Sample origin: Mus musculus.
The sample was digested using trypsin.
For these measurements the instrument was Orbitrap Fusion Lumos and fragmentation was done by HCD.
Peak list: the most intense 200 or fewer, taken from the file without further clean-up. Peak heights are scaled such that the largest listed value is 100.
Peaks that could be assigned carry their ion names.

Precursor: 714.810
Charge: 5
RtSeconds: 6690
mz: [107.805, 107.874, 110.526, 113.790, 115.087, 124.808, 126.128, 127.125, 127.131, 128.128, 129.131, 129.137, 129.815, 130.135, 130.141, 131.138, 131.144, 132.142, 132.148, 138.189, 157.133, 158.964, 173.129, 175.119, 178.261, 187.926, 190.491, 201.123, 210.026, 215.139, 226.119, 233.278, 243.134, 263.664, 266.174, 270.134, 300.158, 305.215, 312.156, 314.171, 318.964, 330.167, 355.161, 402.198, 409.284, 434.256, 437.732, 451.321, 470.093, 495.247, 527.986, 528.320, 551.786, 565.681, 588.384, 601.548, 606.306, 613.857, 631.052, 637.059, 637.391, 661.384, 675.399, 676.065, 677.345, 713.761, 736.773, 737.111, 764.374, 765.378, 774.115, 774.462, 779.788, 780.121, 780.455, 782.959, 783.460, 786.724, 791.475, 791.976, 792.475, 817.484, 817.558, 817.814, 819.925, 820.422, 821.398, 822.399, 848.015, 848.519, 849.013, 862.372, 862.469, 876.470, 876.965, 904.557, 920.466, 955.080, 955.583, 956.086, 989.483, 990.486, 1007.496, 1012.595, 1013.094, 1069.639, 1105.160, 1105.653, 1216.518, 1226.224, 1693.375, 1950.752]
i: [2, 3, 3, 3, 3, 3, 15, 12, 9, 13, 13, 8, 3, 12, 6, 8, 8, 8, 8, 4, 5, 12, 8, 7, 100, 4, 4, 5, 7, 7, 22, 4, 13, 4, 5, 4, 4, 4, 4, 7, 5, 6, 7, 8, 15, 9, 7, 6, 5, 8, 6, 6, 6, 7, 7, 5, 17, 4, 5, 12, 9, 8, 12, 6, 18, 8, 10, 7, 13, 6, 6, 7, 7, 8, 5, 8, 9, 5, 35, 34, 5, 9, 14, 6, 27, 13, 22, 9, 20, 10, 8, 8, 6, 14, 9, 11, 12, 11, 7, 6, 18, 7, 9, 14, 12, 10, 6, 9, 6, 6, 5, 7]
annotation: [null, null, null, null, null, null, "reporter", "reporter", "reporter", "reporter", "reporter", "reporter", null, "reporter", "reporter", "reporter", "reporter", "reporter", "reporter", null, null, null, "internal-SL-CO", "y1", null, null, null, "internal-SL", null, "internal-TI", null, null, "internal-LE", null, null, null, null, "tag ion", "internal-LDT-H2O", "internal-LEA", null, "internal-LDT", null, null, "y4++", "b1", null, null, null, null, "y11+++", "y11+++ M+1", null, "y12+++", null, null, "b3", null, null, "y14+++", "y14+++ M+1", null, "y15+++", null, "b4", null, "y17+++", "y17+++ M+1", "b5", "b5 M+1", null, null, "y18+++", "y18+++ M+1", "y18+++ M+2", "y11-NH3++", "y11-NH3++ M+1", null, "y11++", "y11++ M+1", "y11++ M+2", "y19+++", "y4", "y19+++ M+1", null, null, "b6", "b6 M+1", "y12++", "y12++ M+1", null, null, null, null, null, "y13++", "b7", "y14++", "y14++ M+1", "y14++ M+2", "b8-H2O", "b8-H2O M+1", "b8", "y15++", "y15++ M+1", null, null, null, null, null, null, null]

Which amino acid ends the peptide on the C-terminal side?
Residue: arginine (R).

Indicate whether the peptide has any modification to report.
Yes. On the peptide: a TMTpro tag on the N-terminus, deamidation on N3 and a TMTpro tag on K25.

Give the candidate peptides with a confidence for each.
(tmtpro)-EGN(deam)ASGVSLLEALDTILPPTRPTDK(tmtpro)PLR
Probability correct: 98%
Alternative assignments: none in contention

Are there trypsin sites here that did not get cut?
Missed cleavages: none.